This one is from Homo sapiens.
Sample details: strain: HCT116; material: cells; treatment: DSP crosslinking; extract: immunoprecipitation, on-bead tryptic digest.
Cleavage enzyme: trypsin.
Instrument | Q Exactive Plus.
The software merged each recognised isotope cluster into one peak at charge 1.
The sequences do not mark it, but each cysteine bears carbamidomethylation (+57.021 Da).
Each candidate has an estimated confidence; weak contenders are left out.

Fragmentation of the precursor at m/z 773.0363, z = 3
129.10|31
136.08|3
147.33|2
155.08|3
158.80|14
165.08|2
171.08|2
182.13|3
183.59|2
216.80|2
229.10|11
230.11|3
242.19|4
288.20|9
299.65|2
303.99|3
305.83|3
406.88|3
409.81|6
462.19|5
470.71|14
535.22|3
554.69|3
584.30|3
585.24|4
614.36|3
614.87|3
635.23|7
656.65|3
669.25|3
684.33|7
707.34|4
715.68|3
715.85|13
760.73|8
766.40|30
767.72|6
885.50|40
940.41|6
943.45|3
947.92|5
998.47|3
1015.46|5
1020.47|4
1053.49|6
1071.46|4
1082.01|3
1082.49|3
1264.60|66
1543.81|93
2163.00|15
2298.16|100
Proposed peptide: GPGCGFWAAGWRVWLFFM(+15.99)R
Confidence: 60%
Ions assigned:
1053.49	y16²⁺
2163.00	y17
1082.01	y17²⁺
155.08	b2
998.47	b17²⁺